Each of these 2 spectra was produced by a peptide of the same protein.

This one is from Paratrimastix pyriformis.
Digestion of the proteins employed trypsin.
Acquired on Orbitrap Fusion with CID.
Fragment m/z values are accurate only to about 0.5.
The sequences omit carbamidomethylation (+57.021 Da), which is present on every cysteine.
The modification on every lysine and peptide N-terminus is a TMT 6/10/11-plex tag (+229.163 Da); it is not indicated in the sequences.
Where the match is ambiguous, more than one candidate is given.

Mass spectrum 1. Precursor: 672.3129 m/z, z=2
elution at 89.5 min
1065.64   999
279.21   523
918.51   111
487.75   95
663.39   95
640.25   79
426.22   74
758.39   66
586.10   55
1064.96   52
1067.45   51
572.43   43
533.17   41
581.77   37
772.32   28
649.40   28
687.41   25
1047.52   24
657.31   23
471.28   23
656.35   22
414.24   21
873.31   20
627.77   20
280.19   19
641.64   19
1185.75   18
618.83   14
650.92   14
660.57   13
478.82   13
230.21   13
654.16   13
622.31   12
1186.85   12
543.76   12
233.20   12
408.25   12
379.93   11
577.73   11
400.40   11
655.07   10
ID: GLATDACM(ox)PY
Match confidence: 0.99
Peak identities: 279.21 (y2), 426.22 (y3), 471.28 (b3), 572.43 (b4), 657.31 (y5), 663.39 (p-H2O++), 687.41 (b5), 758.39 (b6), 772.32 (y6), 873.31 (y7), 918.51 (b7), 1047.52 (b8-H2O), 1065.64 (b8)

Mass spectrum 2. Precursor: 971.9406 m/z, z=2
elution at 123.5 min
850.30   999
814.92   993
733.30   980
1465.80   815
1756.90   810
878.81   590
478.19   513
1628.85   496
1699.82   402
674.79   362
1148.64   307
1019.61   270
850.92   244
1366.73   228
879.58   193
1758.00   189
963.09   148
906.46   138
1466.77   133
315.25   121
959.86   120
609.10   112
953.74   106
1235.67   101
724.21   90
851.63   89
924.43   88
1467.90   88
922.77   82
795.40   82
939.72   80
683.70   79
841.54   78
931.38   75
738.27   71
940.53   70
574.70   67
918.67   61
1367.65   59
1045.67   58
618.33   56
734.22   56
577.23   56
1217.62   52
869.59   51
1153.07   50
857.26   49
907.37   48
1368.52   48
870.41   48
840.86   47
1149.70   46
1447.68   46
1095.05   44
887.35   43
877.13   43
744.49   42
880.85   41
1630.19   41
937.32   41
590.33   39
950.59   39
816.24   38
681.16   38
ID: GTNECDIESMVYAGPA
Match confidence: 0.99
Peak identities: 315.25 (y4), 478.19 (y5), 795.40 (y8), 906.46 (b6), 907.37 (b6 iso1), 924.43 (y9), 963.09 (p-H2O++), 1019.61 (b7), 1148.64 (b8), 1149.70 (b8 iso1), 1217.62 (b9-H2O), 1235.67 (b9), 1366.73 (b10), 1367.65 (b10 iso1), 1447.68 (b11-H2O), 1465.80 (b11), 1466.77 (b11 iso1), 1628.85 (b12), 1699.82 (b13), 1756.90 (b14), 1758.00 (b14 iso1)

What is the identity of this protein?
Gut-specific cysteine proteinase (PAPYR_6315, A0ABQ8UFJ1).

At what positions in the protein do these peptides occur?
GLATDACMPY (153-162), GTNECDIESMVYAGPA (274-289).

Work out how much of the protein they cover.
They account for 26 of the protein's 291 residues (9%).